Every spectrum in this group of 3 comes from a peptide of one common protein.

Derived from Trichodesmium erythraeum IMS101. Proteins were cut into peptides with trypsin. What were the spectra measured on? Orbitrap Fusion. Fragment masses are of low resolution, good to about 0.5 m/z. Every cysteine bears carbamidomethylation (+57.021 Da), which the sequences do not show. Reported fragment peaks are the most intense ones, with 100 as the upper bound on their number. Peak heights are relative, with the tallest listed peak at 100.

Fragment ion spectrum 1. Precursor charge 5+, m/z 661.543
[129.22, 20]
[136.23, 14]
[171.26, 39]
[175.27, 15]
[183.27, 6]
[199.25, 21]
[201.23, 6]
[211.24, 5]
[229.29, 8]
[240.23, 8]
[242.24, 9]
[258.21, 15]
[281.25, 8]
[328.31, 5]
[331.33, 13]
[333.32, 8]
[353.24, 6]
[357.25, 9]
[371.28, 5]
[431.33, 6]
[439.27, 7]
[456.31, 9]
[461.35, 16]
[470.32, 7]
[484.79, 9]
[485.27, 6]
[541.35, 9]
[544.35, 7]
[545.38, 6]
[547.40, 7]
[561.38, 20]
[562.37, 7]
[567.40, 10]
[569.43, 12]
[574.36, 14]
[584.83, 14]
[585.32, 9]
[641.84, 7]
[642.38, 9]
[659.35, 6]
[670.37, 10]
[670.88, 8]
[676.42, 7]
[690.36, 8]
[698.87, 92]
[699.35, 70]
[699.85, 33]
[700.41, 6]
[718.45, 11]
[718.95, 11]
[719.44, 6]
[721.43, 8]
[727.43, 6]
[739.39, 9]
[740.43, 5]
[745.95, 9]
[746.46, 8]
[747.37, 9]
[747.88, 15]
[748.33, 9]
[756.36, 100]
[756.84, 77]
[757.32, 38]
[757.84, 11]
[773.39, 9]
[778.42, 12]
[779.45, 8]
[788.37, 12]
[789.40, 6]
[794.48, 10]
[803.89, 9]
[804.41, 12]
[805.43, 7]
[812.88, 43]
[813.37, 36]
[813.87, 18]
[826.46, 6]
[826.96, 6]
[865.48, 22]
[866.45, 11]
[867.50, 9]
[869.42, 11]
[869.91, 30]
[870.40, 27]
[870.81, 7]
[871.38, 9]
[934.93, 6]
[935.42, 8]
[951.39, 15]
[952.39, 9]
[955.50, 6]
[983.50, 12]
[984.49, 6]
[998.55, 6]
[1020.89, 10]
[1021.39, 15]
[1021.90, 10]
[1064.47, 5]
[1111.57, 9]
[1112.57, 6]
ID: VVEQLKPLLDKGDMIIDGGNSLYEDTERR (99%)
Fragment annotation: 136.23: Y immonium, 171.26: a2, 175.27: y1, 199.25: b2, 281.25: y4^2, 328.31: b3, 331.33: y2, 439.27: b4-NH3, 456.31: b4, 541.35: y8^2 or a5, 544.35: y4-NH3, 561.38: y4, 562.37: y4 13C, 569.43: b5, 641.84: y10^2, 659.35: y5-NH3, 676.42: y5, 698.87: y12^2, 756.36: y13^2 or y20-H2O^3, 794.48: b7, 812.88: y14^2, 869.42: y15^2, 935.42: y16^2, 983.50: b18^2 or y17-H2O^2, 1021.39: y18^2

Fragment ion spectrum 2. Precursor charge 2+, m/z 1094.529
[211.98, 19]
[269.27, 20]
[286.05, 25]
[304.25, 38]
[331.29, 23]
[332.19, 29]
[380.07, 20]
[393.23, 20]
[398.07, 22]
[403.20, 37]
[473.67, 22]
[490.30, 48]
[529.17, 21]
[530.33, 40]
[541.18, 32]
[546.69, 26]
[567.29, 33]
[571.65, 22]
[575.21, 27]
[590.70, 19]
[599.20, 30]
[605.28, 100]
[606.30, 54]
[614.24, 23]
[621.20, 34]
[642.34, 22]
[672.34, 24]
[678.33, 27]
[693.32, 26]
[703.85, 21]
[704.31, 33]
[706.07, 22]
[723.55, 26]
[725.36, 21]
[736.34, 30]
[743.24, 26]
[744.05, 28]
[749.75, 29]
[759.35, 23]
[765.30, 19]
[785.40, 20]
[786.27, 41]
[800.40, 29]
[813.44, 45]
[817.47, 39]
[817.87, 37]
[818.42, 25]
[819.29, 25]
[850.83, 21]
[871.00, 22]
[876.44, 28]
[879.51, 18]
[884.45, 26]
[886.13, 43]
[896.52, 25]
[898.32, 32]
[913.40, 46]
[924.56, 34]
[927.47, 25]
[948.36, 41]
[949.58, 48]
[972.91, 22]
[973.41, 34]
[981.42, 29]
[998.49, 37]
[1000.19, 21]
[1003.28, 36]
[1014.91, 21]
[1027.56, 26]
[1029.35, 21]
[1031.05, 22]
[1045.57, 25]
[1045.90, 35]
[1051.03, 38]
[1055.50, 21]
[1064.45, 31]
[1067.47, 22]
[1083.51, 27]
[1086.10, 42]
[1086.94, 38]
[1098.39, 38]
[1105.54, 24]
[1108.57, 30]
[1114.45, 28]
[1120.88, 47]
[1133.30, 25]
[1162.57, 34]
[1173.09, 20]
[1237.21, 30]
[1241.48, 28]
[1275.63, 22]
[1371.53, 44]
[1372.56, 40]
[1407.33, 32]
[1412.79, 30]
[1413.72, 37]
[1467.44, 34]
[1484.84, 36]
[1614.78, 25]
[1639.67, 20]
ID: KDTETSNHLVDMIVDSAGQK (99%)
Fragment annotation: 332.19: y3, 403.20: y4, 490.30: y5, 575.21: b5, 605.28: y6, 704.31: y7, 759.35: b7-NH3, 800.40: y8-NH3, 817.47: y8, 913.40: b8, 948.36: y9, 972.91: y18^2, 998.49: a9, 1108.57: b10-NH3, 1162.57: y11, 1275.63: y12, 1371.53: b12, 1372.56: b12 13C, 1412.79: y13, 1484.84: b13

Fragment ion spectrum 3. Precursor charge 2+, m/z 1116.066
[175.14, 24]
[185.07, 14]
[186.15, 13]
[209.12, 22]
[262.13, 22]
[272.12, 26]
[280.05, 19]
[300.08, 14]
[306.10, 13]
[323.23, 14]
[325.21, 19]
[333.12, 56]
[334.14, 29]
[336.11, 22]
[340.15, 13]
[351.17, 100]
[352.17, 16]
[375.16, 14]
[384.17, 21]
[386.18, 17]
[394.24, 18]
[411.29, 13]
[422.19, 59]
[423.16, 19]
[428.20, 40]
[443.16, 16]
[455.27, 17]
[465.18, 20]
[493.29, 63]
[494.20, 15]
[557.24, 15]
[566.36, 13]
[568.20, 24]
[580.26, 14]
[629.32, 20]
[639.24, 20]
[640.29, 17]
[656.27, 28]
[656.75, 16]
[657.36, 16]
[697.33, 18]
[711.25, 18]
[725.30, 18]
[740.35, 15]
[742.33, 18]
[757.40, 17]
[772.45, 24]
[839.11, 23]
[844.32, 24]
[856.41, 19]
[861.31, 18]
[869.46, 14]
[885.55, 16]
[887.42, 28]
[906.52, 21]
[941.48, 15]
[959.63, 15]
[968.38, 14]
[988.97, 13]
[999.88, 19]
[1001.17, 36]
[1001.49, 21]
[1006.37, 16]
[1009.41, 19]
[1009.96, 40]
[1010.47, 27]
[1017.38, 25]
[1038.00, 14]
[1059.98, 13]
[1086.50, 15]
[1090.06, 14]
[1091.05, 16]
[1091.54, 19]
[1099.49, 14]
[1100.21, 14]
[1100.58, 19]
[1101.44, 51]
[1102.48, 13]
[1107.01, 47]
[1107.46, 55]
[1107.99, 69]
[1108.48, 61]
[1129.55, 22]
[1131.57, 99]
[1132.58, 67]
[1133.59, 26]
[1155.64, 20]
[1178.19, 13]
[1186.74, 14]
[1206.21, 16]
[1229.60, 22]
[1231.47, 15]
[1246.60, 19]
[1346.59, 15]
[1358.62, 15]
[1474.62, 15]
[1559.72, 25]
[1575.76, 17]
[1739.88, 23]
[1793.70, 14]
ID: NVHAAYSLEDFVQSLERPR (99%)
Fragment annotation: 175.14: y1, 272.12: y2, 323.23: a3, 333.12: b3-H2O, 351.17: b3, 352.17: b3 13C, 394.24: a4, 422.19: b4, 423.16: b4 13C, 428.20: y3, 465.18: a5, 493.29: b5, 494.20: b5 13C, 557.24: y4, 566.36: y9^2, 639.24: b6-NH3, 656.27: b6, 725.30: b7-H2O, 740.35: y6-NH3, 757.40: y6, 856.41: b8, 885.55: y7, 968.38: b9-NH3, 1009.96: y17^2, 1100.58: b10, 1107.01: precursor-H2O^2, 1107.99: precursor-NH3^2, 1131.57: y9, 1132.58: y9 13C, 1229.60: y10-NH3 or b11-H2O, 1246.60: y10, 1346.59: b12, 1358.62: y11-NH3, 1474.62: b13, 1575.76: y13

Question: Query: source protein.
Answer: 6-phosphogluconate dehydrogenase, decarboxylating (Tery_1834, Q114I4).

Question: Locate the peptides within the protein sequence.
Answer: NVHAAYSLEDFVQSLERPR (51-69), VVEQLKPLLDKGDMIIDGGNSLYEDTERR (84-112), KDTETSNHLVDMIVDSAGQK (243-262).

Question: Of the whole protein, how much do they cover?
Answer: 68 of 473 residues (14%).